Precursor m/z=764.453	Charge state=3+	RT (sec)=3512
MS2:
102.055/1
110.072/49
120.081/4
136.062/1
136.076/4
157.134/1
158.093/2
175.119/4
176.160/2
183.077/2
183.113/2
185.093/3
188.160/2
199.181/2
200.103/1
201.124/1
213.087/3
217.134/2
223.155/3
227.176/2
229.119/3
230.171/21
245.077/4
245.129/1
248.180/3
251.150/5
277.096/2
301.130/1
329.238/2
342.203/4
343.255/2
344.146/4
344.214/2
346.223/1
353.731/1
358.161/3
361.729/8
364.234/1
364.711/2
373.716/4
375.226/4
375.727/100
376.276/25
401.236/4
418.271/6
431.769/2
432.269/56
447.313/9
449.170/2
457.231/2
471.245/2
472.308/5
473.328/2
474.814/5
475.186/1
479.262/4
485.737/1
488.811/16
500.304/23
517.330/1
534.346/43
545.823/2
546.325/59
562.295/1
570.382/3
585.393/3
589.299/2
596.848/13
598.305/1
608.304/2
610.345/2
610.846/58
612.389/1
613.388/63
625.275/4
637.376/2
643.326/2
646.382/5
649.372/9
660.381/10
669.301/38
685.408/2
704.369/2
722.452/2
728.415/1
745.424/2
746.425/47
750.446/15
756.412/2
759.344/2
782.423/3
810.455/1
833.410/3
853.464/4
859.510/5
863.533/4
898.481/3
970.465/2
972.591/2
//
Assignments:
- immonium E, 102.06
- immonium H, 110.07
- int(PD-CO), 185.09
- int(LI-CO), 199.18
- int(ID-CO), 201.12
- int(PD), 213.09
- int(IH-CO), 223.16
- int(LI), 227.18
- int(ID), 229.12
- cleaved tag, 230.17
- int(DE), 245.08
- int(IH), 251.15
- int(LID), 342.20
- int(DEV), 344.15
- b(1), 344.21
- int(IDE), 358.16
- int(IHL), 364.23
- y(5)-H2O++, 364.71
- y(5)++, 373.72
- b(5)++, 375.73
- y(1), 376.28
- b(2), 401.24
- b(6)++, 432.27
- y(2), 447.31
- int(IDEV), 457.23
- int(LIDE), 471.25
- a(3), 472.31
- int(HLID), 479.26
- b(7)++, 488.81
- b(3), 500.30
- y(3), 534.35
- b(8)++, 546.33
- a(4), 585.39
- b(9)++, 610.85
- b(4), 613.39
- y(4), 649.37
- b(10)++, 660.38
- a(5), 722.45
- y(5)-H2O, 728.42
- y(5), 746.43
- b(5), 750.45
- y(6), 859.51
- b(6), 863.53
- y(7), 972.59
Assignment: (tmt)-NGVIHLIDEVLIPDSAK(tmt) 99%
PTMs: a TMT 6/10/11-plex tag on the N-terminus and a TMT 6/10/11-plex tag on K17
Theoretical neutral mass: 2290.3302 Da
Cleavages seen: 16 of 16
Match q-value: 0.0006
Precursor neutral mass: 2290.337 Da
Residues whose order the peaks leave open: none

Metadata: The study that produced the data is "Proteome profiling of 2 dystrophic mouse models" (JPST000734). Sample origin: Mus musculus. Experimental condition: strain: C57BL/6 background; material: tibialis anterior muscle; health: mixed: healthy and Duchenne muscular dystrophy models; time: 16 weeks of age; multiplexed genotypes: wild type, mdx, mdx52 (3 mice each); fraction: IEF fraction 52. Digested with trypsin. Instrument: Q Exactive, HCD.